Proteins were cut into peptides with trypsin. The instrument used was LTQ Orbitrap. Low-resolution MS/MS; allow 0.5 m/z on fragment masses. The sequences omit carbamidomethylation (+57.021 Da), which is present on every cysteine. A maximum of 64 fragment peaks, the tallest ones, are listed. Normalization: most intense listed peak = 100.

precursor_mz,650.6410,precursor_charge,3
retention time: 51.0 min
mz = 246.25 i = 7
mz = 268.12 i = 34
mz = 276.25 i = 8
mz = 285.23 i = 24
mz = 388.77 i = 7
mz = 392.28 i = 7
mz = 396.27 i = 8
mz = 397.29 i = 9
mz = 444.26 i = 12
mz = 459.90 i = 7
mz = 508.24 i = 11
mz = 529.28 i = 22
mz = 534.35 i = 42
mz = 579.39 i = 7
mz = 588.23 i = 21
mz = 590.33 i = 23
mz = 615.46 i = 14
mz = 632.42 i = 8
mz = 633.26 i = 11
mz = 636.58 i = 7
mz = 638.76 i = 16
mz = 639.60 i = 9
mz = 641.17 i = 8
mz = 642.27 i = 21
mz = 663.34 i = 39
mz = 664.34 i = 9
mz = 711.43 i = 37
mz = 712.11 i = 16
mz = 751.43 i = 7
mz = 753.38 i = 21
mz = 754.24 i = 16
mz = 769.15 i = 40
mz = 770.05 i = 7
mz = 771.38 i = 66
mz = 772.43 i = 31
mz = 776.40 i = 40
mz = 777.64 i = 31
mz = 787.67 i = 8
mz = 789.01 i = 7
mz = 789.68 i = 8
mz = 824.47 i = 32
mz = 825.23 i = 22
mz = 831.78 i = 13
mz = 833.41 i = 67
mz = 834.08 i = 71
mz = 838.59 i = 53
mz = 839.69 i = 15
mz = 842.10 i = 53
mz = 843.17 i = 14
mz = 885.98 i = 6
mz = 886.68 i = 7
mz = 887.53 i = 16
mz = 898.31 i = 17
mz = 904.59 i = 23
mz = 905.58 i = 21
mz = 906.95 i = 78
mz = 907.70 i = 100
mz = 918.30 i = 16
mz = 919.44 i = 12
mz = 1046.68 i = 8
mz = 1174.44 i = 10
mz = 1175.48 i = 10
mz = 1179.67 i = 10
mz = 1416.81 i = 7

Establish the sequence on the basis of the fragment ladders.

Taking the precursor at m/z 650.6410 with its charge of 3+, we get a neutral mass of 1948.901 Da.

From a start of water plus a proton (19.018), the y ions read from the C-terminal end:
y 268.12: +249.10 = a gap that this step does not resolve
y 397.29: +129.17 = E
y 534.35: +137.06 = H
y 663.34: +128.99 = E
y 776.40: +113.06 = L/I
y 904.59: +128.19 = K/Q
y 1179.67: +275.08 = possibly C(+57.02) + D, or F + K/Q, or K/Q + M(+15.99) (order not shown)
Spacing between the final y ion and MH+: 770.24 = a gap that this step does not resolve

b ladder (N-terminus first), start = proton (1.007):
b2 285.23: +284.22 = possibly F + H, or H + M(+15.99), or K/Q + R (order not shown)
b4 529.28: +244.05 = possibly D + E, or F + P, or L/I + M, or M(+15.99) + P (order not shown)
b5 642.27: +112.99 = L/I
b6 771.38: +129.11 = E
b7 918.30: +146.92 = F
b9 1174.44: +256.14 = a gap consistent with K/Q + K/Q
b11 1416.81: +242.37 = possibly E + L/I, or K/Q + N (order not shown)

Across the two ladders, b 918.30 to the complement of y 904.59: 128.03 = K/Q

Sequence with mass gaps: [284.22 Da][244.05 Da]LEF(K/Q)(K/Q)LEHE[249.10 Da]. L stands for leucine or isoleucine, which have the same mass.

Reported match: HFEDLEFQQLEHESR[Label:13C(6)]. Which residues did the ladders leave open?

Gap 284.22 -> HF (284.127)
Gap 244.05 -> ED (244.070)
Gap 249.10 -> SR[Label:13C(6)] (249.153)
Peptide mass: 1948.901 Da (calculated).

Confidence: almost certain
Ion assignments: 906.95: y_14++ | 833.41: y_13++ | 771.38: b_6 | 842.10: b_13++ | 534.35: y_4 | 769.15: y_12++ | 776.40: y_6 | 663.34: y_5 | 711.43: y_11++ | 268.12: y_2 | 824.47: y_13-H2O++ | 772.43: b_6 isotope | 285.23: b_2 | 590.33: y_9++ | 904.59: y_7 | 529.28: b_4 | 642.27: b_5 | 753.38: b_6-H2O | 588.23: b_9++ | 918.30: b_7 | 919.44: b_7 isotope | 1179.67: y_9 | 1174.44: b_9 | 397.29: y_3 | 664.34: y_5 isotope | 396.27: b_3-H2O | 1416.81: b_11 | 388.77: y_6++ | 459.90: b_7++